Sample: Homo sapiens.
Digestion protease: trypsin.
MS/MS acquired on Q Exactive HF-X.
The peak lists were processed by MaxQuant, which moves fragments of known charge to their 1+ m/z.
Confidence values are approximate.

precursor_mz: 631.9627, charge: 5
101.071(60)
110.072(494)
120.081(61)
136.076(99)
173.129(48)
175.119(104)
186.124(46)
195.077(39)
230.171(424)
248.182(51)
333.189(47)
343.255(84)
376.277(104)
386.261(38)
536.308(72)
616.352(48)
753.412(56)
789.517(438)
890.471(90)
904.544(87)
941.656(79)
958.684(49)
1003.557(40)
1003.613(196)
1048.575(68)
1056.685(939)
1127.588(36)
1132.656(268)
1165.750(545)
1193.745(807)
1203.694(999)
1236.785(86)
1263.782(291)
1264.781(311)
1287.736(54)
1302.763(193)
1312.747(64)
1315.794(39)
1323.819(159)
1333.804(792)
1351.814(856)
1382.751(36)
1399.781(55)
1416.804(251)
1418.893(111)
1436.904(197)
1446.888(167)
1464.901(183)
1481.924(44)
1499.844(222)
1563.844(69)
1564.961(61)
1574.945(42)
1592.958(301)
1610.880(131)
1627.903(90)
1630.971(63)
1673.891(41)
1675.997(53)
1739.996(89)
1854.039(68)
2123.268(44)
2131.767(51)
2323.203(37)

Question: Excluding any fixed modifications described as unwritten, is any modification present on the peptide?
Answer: The answer is yes: a TMT 6/10/11-plex tag on the N-terminus, a TMT 6/10/11-plex tag on K5, oxidation on M12 and a TMT 6/10/11-plex tag on K19.

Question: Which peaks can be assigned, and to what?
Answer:
* 175.119 = y1+ +R
* 333.189 = y3+ +TG
* 789.517 = y5+ +K(tmt)V
* 904.544 = y6+ +D
* 1003.613 = y7+ +V
* 1132.656 = y8+ +E
* 1203.694 = y9+ +A
* 1302.763 = y10+ +V
* 1416.804 = y11+ +N
* 1563.844 = y12+ +M(ox)
* 343.255 = b1+ +(tmt)-I
* 941.656 = b5+
* 1056.685 = b6+ +D
* 1193.745 = b7+ +H
* 1264.781 = b8+ +A
* 1351.814 = b9+ +S
* 1464.901 = b10+ +I
* 1592.958 = b11+ +Q
* 1739.996 = b12+ +M(ox)
* 1854.039 = b13+ +N
* 386.261 = y5-H2O++
* 1399.781 = y11-NH3+
* 1499.844 = y12-CH4SO+
* 1627.903 = y13-CH4SO+
* 1673.891 = y13-H2O+
* 1333.804 = b9-H2O+
* 1446.888 = b10-H2O+
* 1574.945 = b11-H2O+
* 1675.997 = b12-CH4SO+
* 1165.750 = a7+
* 1236.785 = a8+
* 1323.819 = a9+
* 1436.904 = a10+
* 1564.961 = a11+
* 101.071 = Q immonium
* 110.072 = H immonium
* 230.171 = cleaved tag

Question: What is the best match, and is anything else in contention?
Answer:
#1 (tmt)-IIGAK(tmt)DHASIQM(ox)NVAEVDK(tmt)VTGR [confident, 99%]

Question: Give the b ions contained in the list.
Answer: b1, b5, b6, b7, b8, b9, b10, b11, b12 and b13.

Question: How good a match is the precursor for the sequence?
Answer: theoretical_mz=631.9621; error=+1.0 ppm.

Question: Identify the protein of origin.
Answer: Small ribosomal subunit protein eS21 (RPS21, P63220), residues 23 to 45.